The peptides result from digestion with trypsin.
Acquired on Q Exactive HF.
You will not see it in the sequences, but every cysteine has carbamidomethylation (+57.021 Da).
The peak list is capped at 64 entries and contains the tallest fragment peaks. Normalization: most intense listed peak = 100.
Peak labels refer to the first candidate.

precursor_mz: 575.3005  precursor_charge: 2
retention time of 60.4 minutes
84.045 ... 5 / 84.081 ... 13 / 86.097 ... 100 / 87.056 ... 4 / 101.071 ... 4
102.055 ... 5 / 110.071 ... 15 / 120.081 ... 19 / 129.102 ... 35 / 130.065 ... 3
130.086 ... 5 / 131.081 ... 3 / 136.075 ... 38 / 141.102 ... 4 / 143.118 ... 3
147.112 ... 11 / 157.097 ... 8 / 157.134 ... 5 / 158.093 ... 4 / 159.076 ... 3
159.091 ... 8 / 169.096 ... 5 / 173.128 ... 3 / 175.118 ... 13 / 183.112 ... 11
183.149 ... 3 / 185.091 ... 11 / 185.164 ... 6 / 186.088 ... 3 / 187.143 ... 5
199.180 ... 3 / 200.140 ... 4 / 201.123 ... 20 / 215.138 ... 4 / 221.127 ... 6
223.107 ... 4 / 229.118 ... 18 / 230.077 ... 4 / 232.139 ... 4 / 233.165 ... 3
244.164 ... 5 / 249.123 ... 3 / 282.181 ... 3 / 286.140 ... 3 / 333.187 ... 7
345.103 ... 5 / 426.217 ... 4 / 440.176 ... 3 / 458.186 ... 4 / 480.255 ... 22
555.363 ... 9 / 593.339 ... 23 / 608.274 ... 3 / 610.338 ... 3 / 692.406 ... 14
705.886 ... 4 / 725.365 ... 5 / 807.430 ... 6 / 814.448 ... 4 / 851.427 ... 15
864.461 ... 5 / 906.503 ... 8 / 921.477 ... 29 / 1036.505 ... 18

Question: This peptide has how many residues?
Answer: 11 residues in total.

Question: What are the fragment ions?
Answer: L/I immonium at 86.097, y9 at 921.477, y5 at 593.339, y4 at 480.255, a2 at 201.123, F immonium at 120.081, y10 at 1036.505, b2 at 229.118, y6 at 692.406, y1 at 175.118, y3 at 333.187, y7 at 807.430, internal FT-CO at 221.127, internal DGGD at 345.103, y8 at 864.461, y2 at 232.139, b5 at 458.186, internal DGG at 230.077, y1-NH3 at 158.093, internal TG-CO at 131.081, b5-H2O at 440.176, internal TG at 159.076, b3 at 286.140, internal FT at 249.123

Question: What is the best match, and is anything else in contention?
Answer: LDGGDVLFTGR, probability 99%

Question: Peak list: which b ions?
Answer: b2, b3 and b5.

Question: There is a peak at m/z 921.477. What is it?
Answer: m/z 921.477 = y9; the last 9 residues (GGDVLFTGR), charge 1+.

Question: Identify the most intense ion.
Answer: The peak at m/z 86.097 comes from L/I immonium, that is, the immonium ion of leucine or isoleucine.